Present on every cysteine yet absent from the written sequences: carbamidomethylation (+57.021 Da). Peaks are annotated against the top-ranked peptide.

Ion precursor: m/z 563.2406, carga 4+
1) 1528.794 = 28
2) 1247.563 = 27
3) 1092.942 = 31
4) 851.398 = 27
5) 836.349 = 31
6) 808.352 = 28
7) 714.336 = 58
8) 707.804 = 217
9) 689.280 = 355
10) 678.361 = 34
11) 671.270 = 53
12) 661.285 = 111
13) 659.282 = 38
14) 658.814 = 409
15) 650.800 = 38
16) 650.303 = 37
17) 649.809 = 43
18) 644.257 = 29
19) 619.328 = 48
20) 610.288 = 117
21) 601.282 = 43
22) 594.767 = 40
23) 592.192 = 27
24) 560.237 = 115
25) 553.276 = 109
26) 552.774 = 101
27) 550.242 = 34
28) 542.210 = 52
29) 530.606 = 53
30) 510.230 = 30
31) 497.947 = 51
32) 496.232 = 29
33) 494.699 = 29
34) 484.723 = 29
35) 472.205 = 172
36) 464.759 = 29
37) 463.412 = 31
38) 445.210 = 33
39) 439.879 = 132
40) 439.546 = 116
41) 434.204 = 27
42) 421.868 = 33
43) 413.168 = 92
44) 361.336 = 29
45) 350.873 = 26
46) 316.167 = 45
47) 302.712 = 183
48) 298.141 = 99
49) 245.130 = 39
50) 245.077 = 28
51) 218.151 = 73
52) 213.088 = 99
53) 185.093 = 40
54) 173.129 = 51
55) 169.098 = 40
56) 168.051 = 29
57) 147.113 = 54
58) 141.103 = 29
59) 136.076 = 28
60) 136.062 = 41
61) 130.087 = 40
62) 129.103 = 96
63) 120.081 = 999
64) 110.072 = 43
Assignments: 147.113 -> y1, 218.151 -> y2, 714.336 -> y6, 851.398 -> y7, 659.282 -> y11++, 707.804 -> y12++, 472.205 -> y12+++, 245.130 -> b2, 316.167 -> b3, 445.210 -> b4, 560.237 -> b5, 689.280 -> b6, 836.349 -> b7, 129.103 -> y1-H2O, 130.087 -> y1-NH3, 496.232 -> y9-H3PO4++, 552.774 -> y10-H3PO4++, 610.288 -> y11-H3PO4++, 658.814 -> y12-H3PO4++, 671.270 -> b6-H2O, 661.285 -> a6, 808.352 -> a7, 141.103 -> int(PA-CO), 169.098 -> int(PA), 185.093 -> int(PD-CO), 213.088 -> int(PD), 245.077 -> int(ED), 298.141 -> int(PAE), 413.168 -> int(PAED), 542.210 -> int(PAEDE), 110.072 -> immonium H, 120.081 -> immonium F, 553.276 -> y10-H3PO4++ M+1
Proposed peptide: FPAEDEFPDLS[Phospho]AHNNHMAK (prob. 0.98)
Mods: phosphorylation on S11 | Elemental formula: C95H137N26O34PS | Calculated mass: 2248.9249 Da | Mass error: +3.7 ppm | Explained intensity: 73% | Bond coverage: 11 of 18 | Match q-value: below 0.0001

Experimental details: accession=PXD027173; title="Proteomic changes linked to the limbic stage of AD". The sample was taken from Homo sapiens. Sample details: material: brain tissue, perirhinal cortex; clinical group: Alzheimer's disease (Braak stage III-IV); extract: Fe(III)-IMAC phosphopeptide enrichment. Digestion protease: trypsin. Acquisition details: instrument Q Exactive HF, fragmentation HCD.